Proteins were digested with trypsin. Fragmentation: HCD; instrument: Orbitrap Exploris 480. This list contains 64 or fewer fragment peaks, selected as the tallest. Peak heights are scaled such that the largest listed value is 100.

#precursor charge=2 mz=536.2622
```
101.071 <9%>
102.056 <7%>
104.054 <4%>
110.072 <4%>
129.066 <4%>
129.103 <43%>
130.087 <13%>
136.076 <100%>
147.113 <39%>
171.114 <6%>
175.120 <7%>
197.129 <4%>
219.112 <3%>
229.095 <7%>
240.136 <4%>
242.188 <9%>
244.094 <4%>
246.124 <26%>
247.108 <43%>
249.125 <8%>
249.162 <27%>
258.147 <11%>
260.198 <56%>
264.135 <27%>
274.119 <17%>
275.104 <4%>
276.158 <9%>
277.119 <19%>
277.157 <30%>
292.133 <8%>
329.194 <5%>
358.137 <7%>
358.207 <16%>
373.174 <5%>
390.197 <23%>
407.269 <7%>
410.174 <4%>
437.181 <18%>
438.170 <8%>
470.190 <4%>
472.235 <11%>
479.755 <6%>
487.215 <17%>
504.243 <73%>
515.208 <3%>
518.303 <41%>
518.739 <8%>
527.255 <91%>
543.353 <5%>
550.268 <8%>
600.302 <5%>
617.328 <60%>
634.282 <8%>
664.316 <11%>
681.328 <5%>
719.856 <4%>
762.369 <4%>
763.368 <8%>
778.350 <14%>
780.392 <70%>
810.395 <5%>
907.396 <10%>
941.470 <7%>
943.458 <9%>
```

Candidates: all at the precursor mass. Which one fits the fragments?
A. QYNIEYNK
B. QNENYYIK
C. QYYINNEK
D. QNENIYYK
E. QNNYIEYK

C

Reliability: almost certain, 99%
Marked peaks:
a1	101.071
imm E	102.056
y1-H2O	129.103
y1-NH3	130.087
imm Y	136.076
y1	147.113
internal-NN	229.095
internal-NE	244.094
internal-YI-CO	249.162
y2-H2O	258.147
a2	264.135
b2-H2O	274.119
b2-NH3	275.104
y2	276.158
internal-YI	277.157
b2	292.133
internal-NNE	358.137
y3-NH3	373.174
y3	390.197
b3-H2O	437.181
b3-NH3	438.170
y7²⁺	472.235
y4-NH3	487.215
y4	504.243
precursor-H2O²⁺	527.255
b4-H2O	550.268
y5-NH3	600.302
y5	617.328
b5-H2O	664.316
y6-NH3	763.368
b6-H2O	778.350
y6	780.392
b7-H2O	907.396
y7	943.458